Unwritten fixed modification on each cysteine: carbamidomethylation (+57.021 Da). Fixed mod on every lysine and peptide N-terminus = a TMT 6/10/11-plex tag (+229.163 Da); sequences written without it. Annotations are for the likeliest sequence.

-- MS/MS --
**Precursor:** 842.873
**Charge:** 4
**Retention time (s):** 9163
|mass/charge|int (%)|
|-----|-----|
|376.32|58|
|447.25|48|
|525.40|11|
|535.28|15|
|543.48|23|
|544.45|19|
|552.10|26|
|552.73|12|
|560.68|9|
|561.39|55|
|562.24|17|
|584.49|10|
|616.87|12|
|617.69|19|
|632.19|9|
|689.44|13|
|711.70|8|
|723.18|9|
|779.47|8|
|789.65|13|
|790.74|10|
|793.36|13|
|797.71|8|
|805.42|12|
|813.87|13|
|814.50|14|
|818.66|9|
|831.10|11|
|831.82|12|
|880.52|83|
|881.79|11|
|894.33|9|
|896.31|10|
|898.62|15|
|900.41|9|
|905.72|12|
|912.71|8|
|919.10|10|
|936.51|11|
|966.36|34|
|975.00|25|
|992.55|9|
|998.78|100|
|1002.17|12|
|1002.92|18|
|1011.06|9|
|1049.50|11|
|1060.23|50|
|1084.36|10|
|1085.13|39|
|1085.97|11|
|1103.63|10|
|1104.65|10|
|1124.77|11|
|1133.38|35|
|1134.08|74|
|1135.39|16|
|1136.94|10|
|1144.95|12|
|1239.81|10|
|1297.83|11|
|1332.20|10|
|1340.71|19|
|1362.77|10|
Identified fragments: 376.32 y1, 447.25 y2, 561.39 y3, 689.44 y4, 1103.63 y8, 805.42 y12²⁺, 880.52 b14²⁺, 1060.23 b17²⁺, 1239.81 b20²⁺, 1340.71 b22²⁺, 1011.06 b17-H3PO4²⁺, 1133.38 b18²⁺ or b19-H3PO4²⁺, 818.66 prec-H3PO4⁴⁺, 562.24 y3 M+1
Best candidate: MGQAGS[Phospho]TISNS[Phospho]HAQPFDFPDDSQNAK - doubtful, 25%; MGQAGS[Phospho]T[Phospho]ISNSHAQPFDFPDDSQNAK - doubtful, 20%; MGQAGS[Phospho]TIS[Phospho]NSHAQPFDFPDDSQNAK - doubtful, 15%; MGQAGST[Phospho]ISNS[Phospho]HAQPFDFPDDSQNAK - doubtful, 10%
The peaks do not settle the modification site.
Observed mass: 3367.463 Da

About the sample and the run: organism=Mus musculus. Striatum lysed in RIPA, acetone precipitated, reduced/alkylated, trypsin digested, TMT labelled and pooled; phosphopeptides enriched with Fe-NTA; nanoLC on PepMap C18 (240 min gradient), Orbitrap Fusion SPS-MS3. Experimental condition: material: striatum; treatment: L-DOPA; extract: phosphopeptide enrichment (Fe-NTA). Proteins were cut into peptides with trypsin. Acquisition details: instrument Orbitrap Fusion, fragmentation CID. Fragment masses are of low resolution, good to about 0.5 m/z.